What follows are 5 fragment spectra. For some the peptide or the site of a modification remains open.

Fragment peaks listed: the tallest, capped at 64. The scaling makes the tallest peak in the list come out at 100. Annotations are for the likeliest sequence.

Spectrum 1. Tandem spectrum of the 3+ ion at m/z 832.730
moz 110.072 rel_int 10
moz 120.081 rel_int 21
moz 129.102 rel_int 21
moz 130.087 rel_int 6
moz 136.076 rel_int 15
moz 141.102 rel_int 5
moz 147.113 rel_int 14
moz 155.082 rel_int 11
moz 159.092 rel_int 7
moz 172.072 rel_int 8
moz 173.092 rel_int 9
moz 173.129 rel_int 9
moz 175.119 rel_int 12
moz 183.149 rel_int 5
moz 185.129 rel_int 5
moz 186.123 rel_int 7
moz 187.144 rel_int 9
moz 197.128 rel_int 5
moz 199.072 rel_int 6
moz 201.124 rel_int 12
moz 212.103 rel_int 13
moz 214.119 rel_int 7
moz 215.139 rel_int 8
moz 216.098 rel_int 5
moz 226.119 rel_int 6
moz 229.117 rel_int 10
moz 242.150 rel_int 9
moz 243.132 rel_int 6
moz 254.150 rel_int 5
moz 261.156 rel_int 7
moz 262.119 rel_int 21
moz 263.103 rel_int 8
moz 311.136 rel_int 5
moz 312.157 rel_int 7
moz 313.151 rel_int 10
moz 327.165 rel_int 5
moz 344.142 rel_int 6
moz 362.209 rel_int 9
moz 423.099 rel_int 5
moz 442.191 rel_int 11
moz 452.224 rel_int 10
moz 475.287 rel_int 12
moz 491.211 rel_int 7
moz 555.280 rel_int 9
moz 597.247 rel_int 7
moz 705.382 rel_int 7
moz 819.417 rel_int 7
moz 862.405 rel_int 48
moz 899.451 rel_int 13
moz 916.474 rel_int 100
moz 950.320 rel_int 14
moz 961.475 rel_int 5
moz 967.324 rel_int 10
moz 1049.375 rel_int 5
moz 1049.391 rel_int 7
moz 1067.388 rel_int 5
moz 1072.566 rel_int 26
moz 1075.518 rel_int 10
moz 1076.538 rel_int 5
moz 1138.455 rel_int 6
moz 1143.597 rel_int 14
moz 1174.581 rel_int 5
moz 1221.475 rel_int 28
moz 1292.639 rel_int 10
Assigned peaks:
m/z 147.113: y1 +K
m/z 261.156: y2 +N
m/z 362.209: y3 +T
m/z 475.287: y4 +L
m/z 705.382: y6 +TE
m/z 819.417: y7 +N
m/z 916.474: y8 +P
m/z 1072.566: y10 +GV
m/z 1143.597: y11 +A
m/z 1067.388: b9
m/z 1138.455: b10 +A
m/z 129.102: y1-H2O
m/z 130.087: y1-NH3
m/z 173.092: y3-NH3 2+
m/z 899.451: y8-NH3
m/z 1174.581: y22-H2O 2+
m/z 199.072: b2-H2O
m/z 312.157: b3-H2O
m/z 950.320: b8-H2O
m/z 1049.391: b9-H2O
m/z 1221.475: b11-H2O
m/z 173.129: SL-CO internal
m/z 185.129: LA internal
m/z 187.144: TL-CO internal
m/z 197.128: VP internal
m/z 201.124: SL internal
m/z 212.103: PN internal
m/z 215.139: TL internal
m/z 216.098: NT internal
m/z 242.150: LAG internal
m/z 243.132: LE internal
m/z 254.150: GVP internal
m/z 313.151: PNT internal
m/z 423.099: C[+57.0215]M[+15.9949]D internal
m/z 442.191: PNTE internal
m/z 555.280: PNTEL internal
Proposed peptide: ESLEC[+57.0215]M[+15.9949]DSVATLAGVPNTELTNK with an M+1 precursor (very strong)
Molecular formula: C102H171N27O41S2
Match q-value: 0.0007
Residues whose order the peaks leave open: E1-V9, T11-L12, G14-V15, T18-E19

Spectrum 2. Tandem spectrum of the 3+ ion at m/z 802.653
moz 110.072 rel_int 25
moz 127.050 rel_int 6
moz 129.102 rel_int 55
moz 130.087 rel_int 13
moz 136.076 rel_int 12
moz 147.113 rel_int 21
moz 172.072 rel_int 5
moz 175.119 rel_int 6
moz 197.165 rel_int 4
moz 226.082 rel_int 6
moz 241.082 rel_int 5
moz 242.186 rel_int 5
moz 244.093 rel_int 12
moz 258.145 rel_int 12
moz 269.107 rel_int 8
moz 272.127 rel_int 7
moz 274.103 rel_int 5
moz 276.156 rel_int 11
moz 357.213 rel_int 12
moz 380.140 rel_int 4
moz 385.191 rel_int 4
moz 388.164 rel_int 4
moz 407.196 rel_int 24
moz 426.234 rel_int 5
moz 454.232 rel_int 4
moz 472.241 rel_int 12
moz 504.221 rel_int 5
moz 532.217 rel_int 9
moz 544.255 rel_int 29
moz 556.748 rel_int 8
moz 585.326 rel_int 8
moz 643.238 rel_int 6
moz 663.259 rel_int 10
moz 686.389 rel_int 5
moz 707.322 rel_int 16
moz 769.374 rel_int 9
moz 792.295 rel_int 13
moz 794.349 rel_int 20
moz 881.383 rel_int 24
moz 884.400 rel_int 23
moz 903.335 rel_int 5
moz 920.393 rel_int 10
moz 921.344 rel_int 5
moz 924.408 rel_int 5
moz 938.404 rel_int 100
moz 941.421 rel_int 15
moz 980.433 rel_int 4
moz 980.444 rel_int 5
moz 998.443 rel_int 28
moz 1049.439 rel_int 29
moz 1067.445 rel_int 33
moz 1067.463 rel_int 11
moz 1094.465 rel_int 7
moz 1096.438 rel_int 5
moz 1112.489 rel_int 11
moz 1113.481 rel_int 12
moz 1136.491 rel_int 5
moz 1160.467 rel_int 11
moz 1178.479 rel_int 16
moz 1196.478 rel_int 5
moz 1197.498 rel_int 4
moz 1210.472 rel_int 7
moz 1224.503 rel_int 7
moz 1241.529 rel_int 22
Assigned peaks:
m/z 147.113: y1 +K
m/z 276.156: y2 +E
m/z 407.196: y3 +M
m/z 544.255: y4 +H
m/z 707.322: y5 +Y
m/z 794.349: y6 +S
m/z 881.383: y7 +S
m/z 938.404: y8 +G
m/z 1067.445: y9 +E
m/z 1196.478: y10 +E
m/z 242.186: b2 +KL
m/z 357.213: b3 +D
m/z 472.241: b4 +D
m/z 585.326: b5 +L
m/z 1210.472: b11
m/z 129.102: y1-H2O
m/z 130.087: y1-NH3
m/z 258.145: y2-H2O
m/z 920.393: y8-H2O
m/z 1049.439: y9-H2O
m/z 1178.479: y10-H2O
m/z 454.232: b4-H2O
m/z 769.374: b7-H3PO4
m/z 385.191: b7-H3PO4 2+
m/z 884.400: b8-H3PO4
m/z 941.421: b9-H3PO4
m/z 998.443: b10-H3PO4
m/z 1112.489: b11-H3PO4
m/z 556.748: b11-H3PO4 2+
m/z 1241.529: b12-H3PO4
m/z 172.072: GN internal
m/z 226.082: NE-H2O internal
m/z 244.093: NE internal
m/z 269.107: HM internal
m/z 274.103: EGS internal
m/z 388.164: SYH internal
m/z 110.072: imm H
m/z 136.076: imm Y
Proposed peptide: KLDDLS[+79.9663]DDGGNEEGSSYHMEK (strong)
Molecular formula: C94H145N26O44PS
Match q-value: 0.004
Residues whose order the peaks leave open: K1-L2, S6-N11

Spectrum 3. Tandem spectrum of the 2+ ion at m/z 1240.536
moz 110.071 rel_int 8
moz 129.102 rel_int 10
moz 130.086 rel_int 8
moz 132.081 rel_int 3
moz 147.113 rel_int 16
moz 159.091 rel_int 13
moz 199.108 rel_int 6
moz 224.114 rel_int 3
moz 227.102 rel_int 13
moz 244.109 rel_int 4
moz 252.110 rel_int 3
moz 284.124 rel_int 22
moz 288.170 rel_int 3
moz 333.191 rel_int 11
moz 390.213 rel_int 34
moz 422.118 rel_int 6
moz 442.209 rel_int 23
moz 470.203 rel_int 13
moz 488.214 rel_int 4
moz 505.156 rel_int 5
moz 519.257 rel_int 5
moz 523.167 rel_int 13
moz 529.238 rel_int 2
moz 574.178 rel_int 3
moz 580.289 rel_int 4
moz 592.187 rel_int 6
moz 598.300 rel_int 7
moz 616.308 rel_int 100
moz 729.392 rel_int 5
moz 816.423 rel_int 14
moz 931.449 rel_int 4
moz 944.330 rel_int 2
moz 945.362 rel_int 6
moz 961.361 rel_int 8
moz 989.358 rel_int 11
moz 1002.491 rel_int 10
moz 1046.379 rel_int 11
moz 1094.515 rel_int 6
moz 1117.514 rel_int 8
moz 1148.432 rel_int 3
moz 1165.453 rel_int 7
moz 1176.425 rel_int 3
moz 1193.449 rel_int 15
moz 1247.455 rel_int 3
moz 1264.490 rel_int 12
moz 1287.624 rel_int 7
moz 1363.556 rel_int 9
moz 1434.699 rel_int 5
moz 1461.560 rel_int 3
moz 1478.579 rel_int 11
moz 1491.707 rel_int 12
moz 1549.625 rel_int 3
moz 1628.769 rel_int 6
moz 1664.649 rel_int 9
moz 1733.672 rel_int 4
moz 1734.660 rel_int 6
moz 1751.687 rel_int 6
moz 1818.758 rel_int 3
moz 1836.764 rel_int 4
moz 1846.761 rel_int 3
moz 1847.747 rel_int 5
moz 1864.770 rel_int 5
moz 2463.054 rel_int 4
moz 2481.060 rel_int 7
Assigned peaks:
m/z 147.113: y1 +K
m/z 333.191: y2 +W
m/z 390.213: y3 +G
m/z 519.257: y4 +E
m/z 616.308: y5 +P
m/z 729.392: y6 +L
m/z 816.423: y7 +S
m/z 931.449: y8 +D
m/z 1002.491: y9 +A
m/z 1117.514: y10 +D
m/z 1287.624: y12 +AV
m/z 1434.699: y13 +F
m/z 1491.707: y14 +G
m/z 1628.769: y15 +H
m/z 422.118: b3 +C[+39.9949]FM
m/z 523.167: b4 +T
m/z 989.358: b8
m/z 1046.379: b9 +G
m/z 1193.449: b10 +F
m/z 1264.490: b11 +A
m/z 1363.556: b12 +V
m/z 1478.579: b13 +D
m/z 1549.625: b14 +A
m/z 1664.649: b15 +D
m/z 1751.687: b16 +S
m/z 1864.770: b17 +L
m/z 129.102: y1-H2O
m/z 130.086: y1-NH3
m/z 598.300: y5-H2O
m/z 505.156: b4-H2O
m/z 592.187: b5-H2O
m/z 1176.425: b10-NH3
m/z 1247.455: b11-NH3
m/z 1461.560: b13-NH3
m/z 1733.672: b16-H2O
m/z 1734.660: b16-NH3
m/z 1846.761: b17-H2O
m/z 1847.747: b17-NH3
m/z 961.361: a8
m/z 1165.453: a10
m/z 1836.764: a17
m/z 199.108: PE-CO internal
m/z 224.114: NH-CO internal
m/z 227.102: PE internal
m/z 244.109: GW internal
m/z 252.110: NH internal
m/z 284.124: PEG internal
m/z 470.203: PEGW internal
m/z 110.071: imm H
m/z 159.091: imm W
Proposed peptide: C[+39.9949]FMTSQNHGFAVDADSLPEGWK (moderate)

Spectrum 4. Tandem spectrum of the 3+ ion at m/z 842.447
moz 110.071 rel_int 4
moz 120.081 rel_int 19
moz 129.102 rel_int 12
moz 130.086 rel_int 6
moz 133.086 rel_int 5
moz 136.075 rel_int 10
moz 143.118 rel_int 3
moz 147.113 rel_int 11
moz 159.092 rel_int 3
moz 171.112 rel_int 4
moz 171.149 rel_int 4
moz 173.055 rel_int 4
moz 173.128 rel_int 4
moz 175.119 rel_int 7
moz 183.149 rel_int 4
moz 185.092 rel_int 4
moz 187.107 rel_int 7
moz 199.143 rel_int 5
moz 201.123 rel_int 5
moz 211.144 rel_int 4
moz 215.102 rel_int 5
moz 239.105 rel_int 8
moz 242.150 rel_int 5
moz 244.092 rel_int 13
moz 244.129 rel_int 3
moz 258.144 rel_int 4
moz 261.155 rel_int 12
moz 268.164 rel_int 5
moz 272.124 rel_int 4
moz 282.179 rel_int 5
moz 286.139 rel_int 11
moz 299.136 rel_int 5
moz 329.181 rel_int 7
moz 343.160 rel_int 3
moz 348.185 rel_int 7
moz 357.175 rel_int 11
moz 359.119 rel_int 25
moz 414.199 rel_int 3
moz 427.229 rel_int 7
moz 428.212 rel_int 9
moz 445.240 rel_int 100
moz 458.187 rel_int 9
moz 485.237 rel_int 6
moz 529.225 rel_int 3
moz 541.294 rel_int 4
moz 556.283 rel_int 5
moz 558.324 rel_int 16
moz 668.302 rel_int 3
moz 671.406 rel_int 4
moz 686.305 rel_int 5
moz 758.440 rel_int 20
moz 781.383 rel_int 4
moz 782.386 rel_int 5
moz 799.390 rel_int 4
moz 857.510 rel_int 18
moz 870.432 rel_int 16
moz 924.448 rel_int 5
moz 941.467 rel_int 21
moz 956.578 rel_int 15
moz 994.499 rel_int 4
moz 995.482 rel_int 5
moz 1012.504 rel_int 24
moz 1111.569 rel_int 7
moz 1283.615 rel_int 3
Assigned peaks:
m/z 147.113: y1 +K
m/z 261.155: y2 +N
m/z 348.185: y3 +S
m/z 445.240: y4 +P
m/z 558.324: y5 +L
m/z 671.406: y6 +I
m/z 758.440: y7 +S
m/z 857.510: y8 +V
m/z 956.578: y9 +V
m/z 173.055: b2 +N[+0.9840]G
m/z 286.139: b3 +I
m/z 357.175: b4 +A
m/z 414.199: b5 +G
m/z 485.237: b6 +A
m/z 686.305: b8 +NS
m/z 799.390: b9 +I
m/z 870.432: b10 +A
m/z 941.467: b11 +A
m/z 1012.504: b12 +A
m/z 1111.569: b13 +V
m/z 1283.615: b15 +DG
m/z 129.102: y1-H2O
m/z 130.086: y1-NH3
m/z 244.129: y2-NH3
m/z 427.229: y4-H2O
m/z 428.212: y4-NH3
m/z 541.294: y5-NH3
m/z 668.302: b8-H2O
m/z 781.383: b9-H2O
m/z 924.448: b11-NH3
m/z 994.499: b12-H2O
m/z 995.482: b12-NH3
m/z 258.144: a3
m/z 329.181: a4
m/z 143.118: GI-CO internal
m/z 171.112: GI internal
m/z 171.149: VV-CO internal
m/z 173.128: SI-CO internal
m/z 183.149: LP-CO internal
m/z 185.092: PS internal
m/z 187.107: VS internal
m/z 199.143: VV internal
m/z 201.123: SI internal
m/z 211.144: LP internal
m/z 215.102: VD internal
m/z 242.150: GIA internal
m/z 244.092: DGA internal
m/z 272.124: VDG internal
m/z 299.136: PSN internal
m/z 343.160: AVDG internal
m/z 359.119: DGAD internal
m/z 782.386: b9-H2O M+1
Proposed peptide: N[+0.9840]GIAGANSIAAAVDGADVVVSILPSNK with an M+1 precursor (strong)
Molecular formula: C108H182N30O39
Residues whose order the peaks leave open: N1-G2, N7-S8, D14-G15, A16-V18

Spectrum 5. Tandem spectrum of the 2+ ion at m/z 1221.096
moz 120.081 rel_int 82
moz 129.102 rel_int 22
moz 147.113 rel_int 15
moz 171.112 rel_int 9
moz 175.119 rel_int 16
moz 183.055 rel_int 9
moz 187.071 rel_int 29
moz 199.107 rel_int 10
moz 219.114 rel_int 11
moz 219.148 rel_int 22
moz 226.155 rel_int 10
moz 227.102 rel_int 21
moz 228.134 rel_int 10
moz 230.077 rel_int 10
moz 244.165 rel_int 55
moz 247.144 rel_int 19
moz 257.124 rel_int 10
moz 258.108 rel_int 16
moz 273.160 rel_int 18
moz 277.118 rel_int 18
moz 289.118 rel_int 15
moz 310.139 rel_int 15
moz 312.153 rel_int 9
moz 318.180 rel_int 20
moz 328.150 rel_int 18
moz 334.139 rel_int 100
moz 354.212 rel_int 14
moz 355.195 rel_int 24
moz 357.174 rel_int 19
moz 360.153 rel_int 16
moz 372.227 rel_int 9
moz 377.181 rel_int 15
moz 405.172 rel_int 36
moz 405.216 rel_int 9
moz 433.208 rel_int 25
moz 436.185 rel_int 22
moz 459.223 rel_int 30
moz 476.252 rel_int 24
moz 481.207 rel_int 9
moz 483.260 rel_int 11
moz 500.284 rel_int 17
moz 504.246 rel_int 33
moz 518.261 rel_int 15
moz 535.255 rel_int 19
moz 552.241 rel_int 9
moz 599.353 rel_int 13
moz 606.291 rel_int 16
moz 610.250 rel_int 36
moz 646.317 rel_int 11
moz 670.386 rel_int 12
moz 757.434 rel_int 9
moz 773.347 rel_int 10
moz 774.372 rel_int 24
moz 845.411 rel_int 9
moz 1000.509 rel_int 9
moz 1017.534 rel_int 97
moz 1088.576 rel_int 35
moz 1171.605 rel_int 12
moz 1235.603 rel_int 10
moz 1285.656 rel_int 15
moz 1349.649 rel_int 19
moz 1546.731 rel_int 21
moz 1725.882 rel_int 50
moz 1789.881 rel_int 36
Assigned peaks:
m/z 147.113: y1 +K
m/z 244.165: y2 +P
m/z 372.227: y3 +Q
m/z 500.284: y4 +Q
m/z 599.353: y5 +V
m/z 670.386: y6 +A
m/z 1017.534: y9 +PYS
m/z 1088.576: y10 +A
m/z 1235.603: y11 +M[+15.9949]
m/z 1349.649: y12 +N
m/z 1789.881: y16
m/z 187.071: b2 +GE
m/z 334.139: b3 +F
m/z 433.208: b4 +V
m/z 504.246: b5 +A
m/z 129.102: y1-H2O
m/z 226.155: y2-H2O
m/z 354.212: y3-H2O
m/z 355.195: y3-NH3
m/z 483.260: y4-NH3
m/z 1000.509: y9-NH3
m/z 1171.605: y11-CH4SO
m/z 1285.656: y12-CH4SO
m/z 1725.882: y16-CH4SO
m/z 476.252: a5
m/z 171.112: VA internal
m/z 199.107: PE-CO internal
m/z 219.114: AF internal
m/z 219.148: FV-CO internal
m/z 227.102: PE internal
m/z 228.134: LN internal
m/z 247.144: FV internal
m/z 257.124: QQ internal
m/z 277.118: EF internal
m/z 310.139: PET-H2O internal
m/z 318.180: FVA internal
m/z 328.150: PET internal
m/z 518.261: PYSAV internal
m/z 646.317: PYSAVQ internal
m/z 120.081: imm F
Proposed peptide: GEFVAFPETLNM[+15.9949]APYSAVQQPK with an M+1 precursor (very strong)
Molecular formula: C111H166N26O34S
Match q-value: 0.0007
Residues whose order the peaks leave open: G1-E2, P7-L10, P14-S16

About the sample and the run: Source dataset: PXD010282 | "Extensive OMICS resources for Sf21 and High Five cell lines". Organisms in this study: Spodoptera frugiperda and Trichoplusia ni. The proteins were cleaved with trypsin. Peaks come from MaxQuant's processed lists, in which most multiply charged fragments are given as 1+.